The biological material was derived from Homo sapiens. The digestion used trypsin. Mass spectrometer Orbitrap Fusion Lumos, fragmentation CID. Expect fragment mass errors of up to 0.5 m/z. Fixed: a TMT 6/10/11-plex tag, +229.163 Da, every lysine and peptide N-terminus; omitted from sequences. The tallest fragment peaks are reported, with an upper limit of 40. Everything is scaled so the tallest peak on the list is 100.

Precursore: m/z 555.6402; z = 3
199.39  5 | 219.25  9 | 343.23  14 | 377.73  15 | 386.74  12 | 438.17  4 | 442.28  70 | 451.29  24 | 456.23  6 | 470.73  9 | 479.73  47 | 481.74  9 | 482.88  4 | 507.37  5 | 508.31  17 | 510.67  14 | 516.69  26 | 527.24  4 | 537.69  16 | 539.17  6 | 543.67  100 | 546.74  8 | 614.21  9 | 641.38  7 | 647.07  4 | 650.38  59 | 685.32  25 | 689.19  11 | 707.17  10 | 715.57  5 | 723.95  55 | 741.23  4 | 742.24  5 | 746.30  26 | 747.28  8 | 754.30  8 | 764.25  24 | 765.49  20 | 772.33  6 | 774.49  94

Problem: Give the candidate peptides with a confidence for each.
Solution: IISAASEGGANVFTV (99%)

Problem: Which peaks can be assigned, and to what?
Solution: 219.25 y2, 343.23 b1, 442.28 b7-H2O(2+), 451.29 b7(2+), 456.23 b2, 470.73 b8-H2O(2+), 479.73 b8(2+), 508.31 b9(2+), 543.67 b10(2+), 614.21 b4, 641.38 b12-H2O(2+), 650.38 y6 or b12(2+), 685.32 b5, 707.17 y7, 723.95 b13(2+), 764.25 y8, 772.33 b6, 774.49 b14(2+)

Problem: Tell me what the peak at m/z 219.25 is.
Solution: Ion: y2. m/z: 219.25. Corresponds to the last 2 residues (TV), charge 1+.

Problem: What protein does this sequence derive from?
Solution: Aspartate--tRNA ligase, cytoplasmic (DARS1, P14868), residues 223 to 237.